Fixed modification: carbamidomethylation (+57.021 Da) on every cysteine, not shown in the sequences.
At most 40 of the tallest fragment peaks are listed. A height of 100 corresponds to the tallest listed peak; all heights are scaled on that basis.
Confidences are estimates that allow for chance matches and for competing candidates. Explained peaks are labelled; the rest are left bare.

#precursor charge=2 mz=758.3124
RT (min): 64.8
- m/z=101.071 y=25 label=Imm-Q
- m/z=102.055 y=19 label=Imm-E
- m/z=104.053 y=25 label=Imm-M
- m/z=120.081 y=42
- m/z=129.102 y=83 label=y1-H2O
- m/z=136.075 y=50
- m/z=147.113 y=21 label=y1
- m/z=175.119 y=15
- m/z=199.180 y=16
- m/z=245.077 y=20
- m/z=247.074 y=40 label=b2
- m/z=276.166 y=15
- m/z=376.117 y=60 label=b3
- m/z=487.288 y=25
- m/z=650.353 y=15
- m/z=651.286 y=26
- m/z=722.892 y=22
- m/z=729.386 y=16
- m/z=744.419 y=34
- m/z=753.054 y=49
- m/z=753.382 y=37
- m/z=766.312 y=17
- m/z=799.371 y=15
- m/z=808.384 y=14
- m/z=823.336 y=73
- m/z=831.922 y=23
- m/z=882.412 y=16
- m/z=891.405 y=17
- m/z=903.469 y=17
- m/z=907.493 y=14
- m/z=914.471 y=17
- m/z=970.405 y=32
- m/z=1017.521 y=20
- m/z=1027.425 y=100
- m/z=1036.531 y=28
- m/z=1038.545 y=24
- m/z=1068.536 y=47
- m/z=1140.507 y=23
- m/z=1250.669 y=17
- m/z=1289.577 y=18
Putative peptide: MDELLTCSCQMK
Conf.: 90%
Monoisotopic mass: 1514.6237 Da
Intensity explained: 23%
Bond coverage: 3 of 11
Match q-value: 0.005
Stretches of unproven order: M1-D2, L4-M11
Apparently also in the isolation window: QLKQDPWETIEEKYPVGSK/3 at m/z 759.06, with y5 487.29, y6 650.35, y9 1036.53, y11 1250.67

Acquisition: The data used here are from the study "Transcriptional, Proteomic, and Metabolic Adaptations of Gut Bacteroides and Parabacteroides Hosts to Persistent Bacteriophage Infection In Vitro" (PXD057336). Proteins were subjected to digestion with trypsin. Fragmentation by HCD; spectra measured on Orbitrap Exploris 480.